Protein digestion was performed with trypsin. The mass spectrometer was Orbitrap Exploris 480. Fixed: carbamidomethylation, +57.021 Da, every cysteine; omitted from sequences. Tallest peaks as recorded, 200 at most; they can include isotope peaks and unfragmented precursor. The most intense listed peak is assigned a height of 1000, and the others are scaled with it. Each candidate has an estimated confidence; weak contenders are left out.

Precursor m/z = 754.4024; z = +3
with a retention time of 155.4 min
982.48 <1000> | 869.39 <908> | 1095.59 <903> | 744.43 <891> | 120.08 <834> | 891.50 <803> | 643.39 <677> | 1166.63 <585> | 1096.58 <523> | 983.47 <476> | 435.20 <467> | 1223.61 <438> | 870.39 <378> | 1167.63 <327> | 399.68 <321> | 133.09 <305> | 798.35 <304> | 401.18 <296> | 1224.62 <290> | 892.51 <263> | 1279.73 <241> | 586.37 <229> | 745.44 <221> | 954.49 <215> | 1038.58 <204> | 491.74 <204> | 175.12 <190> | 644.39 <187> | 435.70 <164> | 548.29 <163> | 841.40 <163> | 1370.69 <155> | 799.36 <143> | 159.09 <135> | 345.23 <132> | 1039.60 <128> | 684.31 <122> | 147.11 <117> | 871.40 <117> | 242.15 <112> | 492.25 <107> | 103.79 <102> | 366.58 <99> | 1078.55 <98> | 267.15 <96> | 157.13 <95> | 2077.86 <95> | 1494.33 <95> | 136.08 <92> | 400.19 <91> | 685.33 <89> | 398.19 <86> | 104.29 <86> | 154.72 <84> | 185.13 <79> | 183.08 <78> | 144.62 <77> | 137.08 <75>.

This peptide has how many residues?
Number of residues: 21.

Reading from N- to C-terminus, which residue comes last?
It is arginine (R).

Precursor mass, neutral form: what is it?
2260.185 Da, which is the difference m/z − 1.00728 multiplied by 3.

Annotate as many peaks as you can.
y1 +R	175.12
y3 +AV	345.23
y6 +GAL	586.37
y7 +G	643.39
y8 +T	744.43
y9 +F	891.50
y10 +F	1038.58
y11 +G	1095.59
y12 +A	1166.63
y13 +I	1279.73
b3 +RED	401.18
b5 +PW	684.31
b6 +N	798.35
b6++	399.68
b7 +A	869.39
b7++	435.20
b8 +I	982.48
b8++	491.74
b9++ +I	548.29
b11 +AG	1223.61
b12 +F	1370.69
y11-NH3	1078.55
a7	841.40
internal AI-CO	157.13
internal AI	185.13
internal IAG	242.15
imm. F	120.08
imm. W	159.09
b6++ iso1	400.19
b7++ iso1	435.70
b8++ iso1	492.25
y7 iso1	644.39
y8 iso1	745.44
b6 iso1	799.36
b7 iso1	870.39
b7 iso2	871.40
y9 iso1	892.51
y12 iso1	1167.63
b11 iso1	1224.62

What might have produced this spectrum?
REDPWNAIIAGFFTGGALAVR
P(correct): 0.99

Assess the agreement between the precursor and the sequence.
We calculate m/z 754.3990, so the error is +4.5 ppm.

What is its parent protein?
Mitochondrial import inner membrane translocase subunit TIM17 (TIM17, P39515), residues 85 to 105.

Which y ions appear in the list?
y1, y3, y6, y7, y8, y9, y10, y11, y12 and y13.

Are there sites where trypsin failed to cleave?
missed=1; after R1.